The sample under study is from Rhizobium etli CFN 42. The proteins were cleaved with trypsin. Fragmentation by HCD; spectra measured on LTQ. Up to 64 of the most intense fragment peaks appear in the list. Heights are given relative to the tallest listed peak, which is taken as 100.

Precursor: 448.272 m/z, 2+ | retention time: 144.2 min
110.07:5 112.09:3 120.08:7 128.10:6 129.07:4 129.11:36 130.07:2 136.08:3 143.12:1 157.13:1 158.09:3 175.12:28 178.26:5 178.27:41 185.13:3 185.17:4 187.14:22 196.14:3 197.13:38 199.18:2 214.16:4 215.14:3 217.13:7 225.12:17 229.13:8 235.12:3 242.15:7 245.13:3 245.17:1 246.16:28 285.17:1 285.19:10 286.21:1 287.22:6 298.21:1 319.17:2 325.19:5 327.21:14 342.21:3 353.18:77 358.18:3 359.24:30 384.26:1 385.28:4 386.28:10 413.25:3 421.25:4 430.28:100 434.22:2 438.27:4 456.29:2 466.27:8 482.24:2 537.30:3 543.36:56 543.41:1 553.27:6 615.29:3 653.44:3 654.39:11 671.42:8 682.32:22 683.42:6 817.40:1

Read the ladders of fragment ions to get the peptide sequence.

The neutral mass of the precursor (m/z 448.272, 2+) is 894.529 Da.

y series, read from the C-terminus, starting from water plus a proton (19.018):
y1 175.12: +156.10 = R
y2 246.16: +71.04 = A
y3 359.24: +113.08 = L/I
y4 430.28: +71.04 = A
y5 543.36: +113.08 = L/I
y6 671.42: +128.06 = Q
Difference between MH+ and the last y ion: 224.12 = a gap, not read here

b series from the N-terminal end, starting value H+ (1.007):
b ion 225.12: +224.11 = a gap, not read here
b ion 353.18: +128.06 = Q
b ion 466.27: +113.09 = L/I
b ion 537.30: +71.03 = A
Gap between the last b ion and the whole peptide (MH+, less water): 340.23 = a gap, not read here

That gives [224.11 Da]QLALAR; these steps do not settle the rest. Each L may be isoleucine.

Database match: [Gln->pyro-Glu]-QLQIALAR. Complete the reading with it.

[Gln->pyro-Glu]-QL accounts for the 224.11 gap (calc. 224.116).
Calculated mass 894.529 Da; observed 894.529 Da.

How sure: 99%
Assignments: imm. R-NH3 112.09; internal IA-CO 157.13; y1-NH3 158.09; y1 175.12; internal IA 185.13; a2 197.13; internal LQ-CO 214.16; b2 225.12; y2-NH3 229.13; internal LQ 242.15; y2 246.16; internal IAL 298.21; a3 325.19; y3-NH3 342.21; b3 353.18; y3 359.24; y4-NH3 413.25; y4 430.28; a4 438.27; b4 466.27; b5 537.30; y5 543.36; y6-NH3 654.39; y6 671.42